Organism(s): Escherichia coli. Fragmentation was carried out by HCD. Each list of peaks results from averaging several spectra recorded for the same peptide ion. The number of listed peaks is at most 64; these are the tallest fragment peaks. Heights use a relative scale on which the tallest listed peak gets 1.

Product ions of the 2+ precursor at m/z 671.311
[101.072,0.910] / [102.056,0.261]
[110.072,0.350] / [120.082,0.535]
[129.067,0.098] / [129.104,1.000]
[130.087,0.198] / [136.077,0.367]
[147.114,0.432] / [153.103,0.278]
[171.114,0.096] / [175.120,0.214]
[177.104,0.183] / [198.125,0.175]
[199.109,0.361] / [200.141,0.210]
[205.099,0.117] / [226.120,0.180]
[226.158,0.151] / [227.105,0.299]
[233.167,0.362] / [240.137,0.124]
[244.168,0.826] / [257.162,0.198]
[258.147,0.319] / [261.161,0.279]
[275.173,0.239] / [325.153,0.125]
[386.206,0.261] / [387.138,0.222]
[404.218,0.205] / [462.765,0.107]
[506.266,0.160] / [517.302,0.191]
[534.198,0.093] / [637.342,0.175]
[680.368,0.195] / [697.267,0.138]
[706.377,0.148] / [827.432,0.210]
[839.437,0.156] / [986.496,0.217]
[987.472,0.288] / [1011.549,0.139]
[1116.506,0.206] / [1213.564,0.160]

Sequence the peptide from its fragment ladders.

Charge 2+ and m/z 671.311 put the neutral mass of the precursor at 1340.607 Da.

From the C-terminus, the y series, with water plus one proton (19.018) as its origin:
y1 147.114: +128.096 = K
y2 275.173: +128.059 = Q
y3 404.218: +129.045 = E
y4 517.302: +113.084 = L/I
y5 680.368: +163.066 = Y
y6 827.432: +147.064 = F
y? 987.472: +160.040 = a gap that fits C + G (order open)
y? 1116.506: +129.034 = E
y? 1213.564: +97.058 = P
Gap between the last y ion and the whole peptide (MH+): 128.05 = a gap that fits Q, or A + G (order open)

Starting from a proton (1.007), the b series reads from the N-terminus:
b? 129.067: +128.060 = a gap that fits Q, or A + G (order open)
b? 226.120: +97.053 = P

From these steps alone: <gap 128.060>PE<gap 160.040>FYLEQK. Mass does not tell L from I, so L stands for either.

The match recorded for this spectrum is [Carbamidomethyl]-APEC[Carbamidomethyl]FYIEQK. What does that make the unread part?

- [Carbamidomethyl]-A: calculated 128.059, observed 128.060
- C[Carbamidomethyl]: calculated 160.031, observed 160.040
Calculated mass 1340.607 Da; observed 1340.607 Da.

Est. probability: 99%
Annotation:
y1-H2O	129.10
a1	101.07
Imm-F	120.08
y1	147.11
Imm-Y	136.08
internal PE-CO	199.11
y2-NH3	258.15
internal PE	227.11
y7	987.47
Imm-E	102.06
y3-H2O	386.21
y2	275.17
internal PEC[Carbamidomethyl]	387.14
y6	827.43
y8	1116.51
y3	404.22
y1-NH3	130.09
y2-H2O	257.16
y5	680.37
y4	517.30
b2	226.12
a2	198.13
y9	1213.56
internal PEC[Carbamidomethyl]FY	697.27
b1	129.07
internal PEC[Carbamidomethyl]F	534.20